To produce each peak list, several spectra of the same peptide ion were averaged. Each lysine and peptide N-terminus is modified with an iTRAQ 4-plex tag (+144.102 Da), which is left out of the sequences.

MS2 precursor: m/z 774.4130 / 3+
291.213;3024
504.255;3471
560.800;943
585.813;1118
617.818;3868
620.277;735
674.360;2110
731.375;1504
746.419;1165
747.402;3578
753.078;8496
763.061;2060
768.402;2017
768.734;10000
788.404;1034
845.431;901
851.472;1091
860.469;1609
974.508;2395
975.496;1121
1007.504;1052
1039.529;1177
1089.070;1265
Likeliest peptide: VNM[+15.9949]DKDINLNNNNNIK
Confidence: 99%
Mods: oxidation on M3
Formula: C88[13C]9H165N28[15N]3O32S
Calculated mass: 2320.2171 Da
Fragment ions: 291.213: y1, 504.255: b6^2, 560.800: b7^2, 617.818: b8^2, 620.277: b4, 674.360: b9^2, 731.375: b10^2, 746.419: y5, 753.078: precursor-64^3, 768.402: precursor-18^3, 768.734: precursor-17^3, 788.404: b11^2, 845.431: b12^2, 851.472: y12^2, 860.469: y6, 974.508: y7, 975.496: y7 M+1, 1007.504: b6, 1039.529: y15^2

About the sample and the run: Sample: Plasmodium falciparum. Tandem mass spectra were obtained by HCD.